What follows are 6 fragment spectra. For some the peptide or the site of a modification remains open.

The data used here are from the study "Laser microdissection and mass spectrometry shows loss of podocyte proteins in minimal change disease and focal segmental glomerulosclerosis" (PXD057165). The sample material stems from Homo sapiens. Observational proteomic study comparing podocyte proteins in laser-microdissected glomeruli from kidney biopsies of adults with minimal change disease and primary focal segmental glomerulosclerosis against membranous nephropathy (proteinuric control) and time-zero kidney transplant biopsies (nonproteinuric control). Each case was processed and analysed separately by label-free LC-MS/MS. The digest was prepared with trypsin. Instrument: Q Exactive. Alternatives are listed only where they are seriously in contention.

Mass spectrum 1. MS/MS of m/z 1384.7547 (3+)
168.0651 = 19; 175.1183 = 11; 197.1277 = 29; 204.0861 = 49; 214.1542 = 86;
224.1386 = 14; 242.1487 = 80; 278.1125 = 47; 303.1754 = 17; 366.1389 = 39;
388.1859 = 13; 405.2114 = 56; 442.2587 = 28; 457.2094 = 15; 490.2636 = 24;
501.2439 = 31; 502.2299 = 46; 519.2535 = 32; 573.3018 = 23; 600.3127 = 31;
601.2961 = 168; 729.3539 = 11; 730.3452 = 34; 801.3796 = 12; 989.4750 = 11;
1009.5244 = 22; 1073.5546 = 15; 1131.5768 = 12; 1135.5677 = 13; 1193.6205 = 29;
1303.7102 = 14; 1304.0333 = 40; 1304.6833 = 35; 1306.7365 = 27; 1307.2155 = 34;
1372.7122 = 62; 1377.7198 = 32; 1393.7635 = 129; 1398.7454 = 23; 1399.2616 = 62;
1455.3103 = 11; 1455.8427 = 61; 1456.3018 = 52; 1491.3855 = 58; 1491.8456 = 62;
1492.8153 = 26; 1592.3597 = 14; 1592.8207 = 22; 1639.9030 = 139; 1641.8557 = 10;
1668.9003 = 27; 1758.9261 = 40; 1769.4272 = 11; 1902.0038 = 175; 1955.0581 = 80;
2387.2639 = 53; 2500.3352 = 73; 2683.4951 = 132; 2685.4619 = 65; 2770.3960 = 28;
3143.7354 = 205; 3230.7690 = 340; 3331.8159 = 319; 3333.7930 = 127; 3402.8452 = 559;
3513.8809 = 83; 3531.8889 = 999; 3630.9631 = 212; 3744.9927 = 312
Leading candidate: QLYNVEATSYALLALLQLKDFDFVPPVVRWLNEQR isolated at M+3 - highly likely, 90%
Elemental formula: C194H298N48O53 | Monoisotopic mass: 4148.2099 Da | Precursor neutral mass: 4151.242 Da (M+3 peak)
Interpreted peaks: [(175.1183, "y1"), (303.1754, "y2"), (1393.7635, "y11"), (1492.8153, "y12"), (1639.9030, "y13"), (1902.0038, "y15"), (1193.6205, "y19++"), (2683.4951, "y22"), (1455.3103, "y24++"), (3143.7354, "y26"), (3230.7690, "y27"), (3331.8159, "y28"), (3402.8452, "y29"), (3531.8889, "y30"), (3630.9631, "y31"), (3744.9927, "y32"), (242.1487, "b2"), (405.2114, "b3"), (519.2535, "b4"), (3513.8809, "y30-H2O"), (224.1386, "b2-H2O"), (388.1859, "b3-NH3"), (501.2439, "b4-H2O"), (502.2299, "b4-NH3"), (600.3127, "b5-H2O"), (601.2961, "b5-NH3"), (729.3539, "b6-H2O"), (730.3452, "b6-NH3"), (801.3796, "b7-NH3"), (214.1542, "a2"), (1377.7198, "prec-H2O+++"), (197.1277, "int(VP)"), (278.1125, "int(YN)"), (490.2636, "int(LYNV)")]

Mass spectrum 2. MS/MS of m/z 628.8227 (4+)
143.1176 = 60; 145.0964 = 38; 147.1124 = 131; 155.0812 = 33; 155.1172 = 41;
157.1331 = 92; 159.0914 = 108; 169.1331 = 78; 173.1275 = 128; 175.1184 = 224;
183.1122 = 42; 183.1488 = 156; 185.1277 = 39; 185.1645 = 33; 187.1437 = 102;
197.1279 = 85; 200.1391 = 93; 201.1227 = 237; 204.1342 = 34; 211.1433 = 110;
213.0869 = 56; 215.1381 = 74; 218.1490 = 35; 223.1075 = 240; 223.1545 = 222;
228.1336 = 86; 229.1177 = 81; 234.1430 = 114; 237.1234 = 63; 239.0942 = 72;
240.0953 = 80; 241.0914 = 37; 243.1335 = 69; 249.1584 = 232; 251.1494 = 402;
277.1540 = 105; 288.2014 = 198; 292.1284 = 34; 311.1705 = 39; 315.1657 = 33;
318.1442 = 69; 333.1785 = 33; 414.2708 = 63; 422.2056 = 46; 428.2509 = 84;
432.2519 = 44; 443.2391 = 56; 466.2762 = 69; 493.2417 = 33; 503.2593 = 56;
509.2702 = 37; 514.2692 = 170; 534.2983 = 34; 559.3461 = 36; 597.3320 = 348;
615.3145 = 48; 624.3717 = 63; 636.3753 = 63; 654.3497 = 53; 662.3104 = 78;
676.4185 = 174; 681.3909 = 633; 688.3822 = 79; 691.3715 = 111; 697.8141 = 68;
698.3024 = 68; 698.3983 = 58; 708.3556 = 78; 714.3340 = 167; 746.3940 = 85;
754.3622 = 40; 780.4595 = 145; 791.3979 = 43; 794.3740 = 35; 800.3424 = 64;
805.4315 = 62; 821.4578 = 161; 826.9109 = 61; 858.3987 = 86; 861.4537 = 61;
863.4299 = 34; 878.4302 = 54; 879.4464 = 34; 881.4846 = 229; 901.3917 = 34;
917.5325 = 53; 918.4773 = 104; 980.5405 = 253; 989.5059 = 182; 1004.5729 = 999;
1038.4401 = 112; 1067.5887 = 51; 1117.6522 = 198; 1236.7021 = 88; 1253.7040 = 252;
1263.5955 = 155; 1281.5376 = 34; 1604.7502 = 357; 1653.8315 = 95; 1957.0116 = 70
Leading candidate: TPK(me)SPVGVQPILNEHTFC(cam)AGMSK - highly likely, 85%; else anything else - less likely, 15%
Elemental formula: C110H178N30O33S2 | Monoisotopic mass: 2511.2614 Da | Precursor neutral mass: 2511.262 Da
Interpreted peaks: [(147.1124, "y1"), (234.1430, "y2"), (422.2056, "y4"), (493.2417, "y5"), (800.3424, "y7"), (901.3917, "y8"), (1038.4401, "y9"), (1281.5376, "y11"), (697.8141, "y12++"), (754.3622, "y13++"), (1604.7502, "y14"), (428.2509, "b4"), (624.3717, "b6"), (681.3909, "b7"), (780.4595, "b8"), (794.3740, "y14-NH3++"), (858.3987, "y15-NH3++")]

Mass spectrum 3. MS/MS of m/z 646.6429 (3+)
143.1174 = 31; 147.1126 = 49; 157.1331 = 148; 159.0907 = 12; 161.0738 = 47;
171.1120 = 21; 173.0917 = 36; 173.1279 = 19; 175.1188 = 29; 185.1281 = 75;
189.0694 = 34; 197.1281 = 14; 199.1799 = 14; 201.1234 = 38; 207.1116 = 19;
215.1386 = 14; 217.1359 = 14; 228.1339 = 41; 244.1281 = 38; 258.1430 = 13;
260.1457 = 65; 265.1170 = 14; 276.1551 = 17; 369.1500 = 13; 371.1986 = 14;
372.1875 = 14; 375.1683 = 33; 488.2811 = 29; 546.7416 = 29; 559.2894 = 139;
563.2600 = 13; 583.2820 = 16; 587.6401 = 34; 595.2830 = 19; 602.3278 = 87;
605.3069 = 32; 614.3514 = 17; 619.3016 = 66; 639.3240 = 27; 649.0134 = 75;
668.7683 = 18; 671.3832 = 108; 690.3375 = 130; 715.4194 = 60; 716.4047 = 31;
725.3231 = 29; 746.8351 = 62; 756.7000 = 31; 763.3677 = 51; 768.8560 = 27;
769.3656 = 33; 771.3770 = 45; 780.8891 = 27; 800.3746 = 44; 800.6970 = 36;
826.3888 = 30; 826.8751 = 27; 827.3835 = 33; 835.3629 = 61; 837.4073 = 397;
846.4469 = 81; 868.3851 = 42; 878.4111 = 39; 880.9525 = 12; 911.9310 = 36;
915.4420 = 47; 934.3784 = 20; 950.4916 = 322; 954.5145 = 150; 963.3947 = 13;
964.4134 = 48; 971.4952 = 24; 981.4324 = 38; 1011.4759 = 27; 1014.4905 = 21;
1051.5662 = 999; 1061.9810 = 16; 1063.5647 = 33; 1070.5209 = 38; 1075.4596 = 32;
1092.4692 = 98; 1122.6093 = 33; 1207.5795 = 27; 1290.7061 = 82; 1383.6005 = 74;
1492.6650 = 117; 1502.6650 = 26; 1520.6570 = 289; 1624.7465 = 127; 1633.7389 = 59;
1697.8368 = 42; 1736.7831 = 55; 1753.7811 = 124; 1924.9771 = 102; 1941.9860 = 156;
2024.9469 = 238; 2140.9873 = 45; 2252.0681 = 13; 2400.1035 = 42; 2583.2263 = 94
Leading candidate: MSMK(me)EVDEQMLNVQNK - less likely, 25%; else MSMKE(me)VDEQMLNVQNK - less likely, 5%; else MSMKEVD(me)EQMLNVQNK - less likely, 5%; else anything else - more likely than not, 65%
Positional isomers that this scan does not fully resolve.
Precursor neutral mass: 1936.907 Da
Interpreted peaks, taking the likeliest candidate: [(147.1126, "y1"), (488.2811, "y4"), (602.3278, "y5"), (715.4194, "y6"), (846.4469, "y7"), (835.3629, "b7"), (964.4134, "b8"), (1092.4692, "b9"), (546.7416, "b9++"), (244.1281, "y2-NH3"), (372.1875, "y3-NH3"), (1075.4596, "b9-NH3")]

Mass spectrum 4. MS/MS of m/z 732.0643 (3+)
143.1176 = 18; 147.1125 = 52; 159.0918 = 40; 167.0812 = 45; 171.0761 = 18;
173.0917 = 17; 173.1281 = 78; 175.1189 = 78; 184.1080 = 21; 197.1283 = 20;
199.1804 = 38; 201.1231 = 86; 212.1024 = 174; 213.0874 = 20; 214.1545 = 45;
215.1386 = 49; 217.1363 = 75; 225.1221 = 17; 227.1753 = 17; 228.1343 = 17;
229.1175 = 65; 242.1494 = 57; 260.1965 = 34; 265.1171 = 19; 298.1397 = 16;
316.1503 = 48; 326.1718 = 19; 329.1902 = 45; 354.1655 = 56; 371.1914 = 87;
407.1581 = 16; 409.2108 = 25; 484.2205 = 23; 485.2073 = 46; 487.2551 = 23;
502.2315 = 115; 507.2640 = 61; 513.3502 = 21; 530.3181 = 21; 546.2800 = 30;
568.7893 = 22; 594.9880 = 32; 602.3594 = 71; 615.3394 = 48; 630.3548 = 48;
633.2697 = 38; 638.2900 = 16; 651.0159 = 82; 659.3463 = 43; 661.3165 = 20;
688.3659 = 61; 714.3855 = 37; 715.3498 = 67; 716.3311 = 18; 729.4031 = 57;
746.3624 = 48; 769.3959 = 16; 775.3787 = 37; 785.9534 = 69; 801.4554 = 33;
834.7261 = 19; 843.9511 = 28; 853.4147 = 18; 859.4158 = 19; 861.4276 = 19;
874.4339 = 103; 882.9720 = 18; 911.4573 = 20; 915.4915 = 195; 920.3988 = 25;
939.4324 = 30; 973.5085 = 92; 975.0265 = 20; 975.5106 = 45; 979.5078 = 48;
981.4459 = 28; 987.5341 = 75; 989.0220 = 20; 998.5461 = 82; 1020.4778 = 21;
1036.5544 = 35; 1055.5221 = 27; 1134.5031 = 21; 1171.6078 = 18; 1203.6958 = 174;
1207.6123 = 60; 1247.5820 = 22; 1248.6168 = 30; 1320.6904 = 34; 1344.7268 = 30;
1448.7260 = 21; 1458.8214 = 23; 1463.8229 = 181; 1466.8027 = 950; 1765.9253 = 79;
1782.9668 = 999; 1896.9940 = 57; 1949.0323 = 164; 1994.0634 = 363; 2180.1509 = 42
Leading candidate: VTPNPDLLDLVQTADEK(me)RR - less likely, 20%; else VTPNPDLLD(me)LVQTADEKRR - less likely, 5%; else anything else - more likely than not, 75%
Positional isomers that this scan does not fully resolve.
Precursor neutral mass: 2193.171 Da
Interpreted peaks, taking the likeliest candidate: [(175.1189, "y1"), (615.3394, "y10++"), (1344.7268, "y11"), (729.4031, "y12++"), (785.9534, "y13++"), (1782.9668, "y15"), (1896.9940, "y16"), (1994.0634, "y17"), (201.1231, "b2"), (1765.9253, "y15-NH3"), (882.9720, "y15-H2O++"), (989.0220, "y17-NH3++"), (173.1281, "a2"), (326.1718, "int(PDL)")]

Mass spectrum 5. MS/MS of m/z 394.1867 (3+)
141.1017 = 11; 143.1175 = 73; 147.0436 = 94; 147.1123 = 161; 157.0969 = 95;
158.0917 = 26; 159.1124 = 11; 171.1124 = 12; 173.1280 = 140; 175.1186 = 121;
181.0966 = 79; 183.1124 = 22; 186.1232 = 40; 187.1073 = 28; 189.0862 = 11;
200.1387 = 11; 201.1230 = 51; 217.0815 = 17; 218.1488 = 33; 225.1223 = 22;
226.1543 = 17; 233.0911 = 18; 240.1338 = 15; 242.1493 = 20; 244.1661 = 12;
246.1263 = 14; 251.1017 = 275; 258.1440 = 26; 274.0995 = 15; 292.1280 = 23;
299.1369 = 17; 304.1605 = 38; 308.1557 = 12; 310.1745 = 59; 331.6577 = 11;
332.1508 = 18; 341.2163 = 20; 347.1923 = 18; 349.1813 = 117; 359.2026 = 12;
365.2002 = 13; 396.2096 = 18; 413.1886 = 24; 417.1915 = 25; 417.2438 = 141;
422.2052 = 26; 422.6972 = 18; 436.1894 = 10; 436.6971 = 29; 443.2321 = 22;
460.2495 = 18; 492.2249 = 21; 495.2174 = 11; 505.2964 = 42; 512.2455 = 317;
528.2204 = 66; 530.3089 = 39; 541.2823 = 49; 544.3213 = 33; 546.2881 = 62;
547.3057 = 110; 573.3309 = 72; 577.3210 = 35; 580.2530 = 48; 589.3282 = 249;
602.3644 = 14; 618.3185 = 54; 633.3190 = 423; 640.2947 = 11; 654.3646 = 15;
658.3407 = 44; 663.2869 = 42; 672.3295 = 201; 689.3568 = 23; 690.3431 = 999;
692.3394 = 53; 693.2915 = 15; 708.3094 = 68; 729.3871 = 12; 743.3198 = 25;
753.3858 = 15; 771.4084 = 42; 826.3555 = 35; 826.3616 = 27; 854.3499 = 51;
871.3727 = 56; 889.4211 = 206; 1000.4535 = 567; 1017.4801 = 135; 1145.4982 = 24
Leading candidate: YQC(cam)K(me)NYYK - more likely than not, 80%; else anything else - less likely, 20%
Precursor neutral mass: 1179.538 Da
Interpreted peaks: [(147.1123, "y1"), (310.1745, "y2"), (729.3871, "y5"), (365.2002, "y5++"), (889.4211, "y6"), (1017.4801, "y7"), (292.1280, "b2"), (708.3094, "b5"), (871.3727, "b6"), (436.1894, "b6++"), (436.6971, "y6-NH3++"), (1000.4535, "y7-NH3"), (854.3499, "b6-NH3"), (417.1915, "int(C(cam)K(me)N)"), (580.2530, "int(C(cam)K(me)NY)")]

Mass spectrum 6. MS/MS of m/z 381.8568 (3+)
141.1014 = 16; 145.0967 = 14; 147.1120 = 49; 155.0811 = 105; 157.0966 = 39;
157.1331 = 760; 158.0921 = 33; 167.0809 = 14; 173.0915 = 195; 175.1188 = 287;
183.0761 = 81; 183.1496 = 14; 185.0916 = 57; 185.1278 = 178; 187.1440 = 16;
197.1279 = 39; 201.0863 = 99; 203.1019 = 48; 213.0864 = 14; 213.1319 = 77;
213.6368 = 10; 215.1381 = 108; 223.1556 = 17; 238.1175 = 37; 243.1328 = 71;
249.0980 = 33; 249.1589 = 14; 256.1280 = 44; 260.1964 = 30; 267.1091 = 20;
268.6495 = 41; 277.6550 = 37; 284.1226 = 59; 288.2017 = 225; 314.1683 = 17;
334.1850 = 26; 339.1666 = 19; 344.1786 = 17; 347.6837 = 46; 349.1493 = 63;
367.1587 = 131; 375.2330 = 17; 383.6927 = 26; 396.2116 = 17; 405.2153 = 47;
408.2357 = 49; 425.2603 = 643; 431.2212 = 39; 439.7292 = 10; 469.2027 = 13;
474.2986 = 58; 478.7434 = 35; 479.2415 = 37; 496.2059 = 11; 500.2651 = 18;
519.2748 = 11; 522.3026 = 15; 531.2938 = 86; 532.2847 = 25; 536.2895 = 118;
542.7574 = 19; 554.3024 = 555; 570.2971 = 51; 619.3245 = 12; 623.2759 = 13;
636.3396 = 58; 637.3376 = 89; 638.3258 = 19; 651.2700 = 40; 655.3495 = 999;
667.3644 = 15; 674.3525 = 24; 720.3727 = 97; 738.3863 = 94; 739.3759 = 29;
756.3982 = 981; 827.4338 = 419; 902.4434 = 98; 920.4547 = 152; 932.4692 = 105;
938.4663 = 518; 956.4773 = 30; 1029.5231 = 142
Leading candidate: unidentified
Precursor neutral mass: 1142.549 Da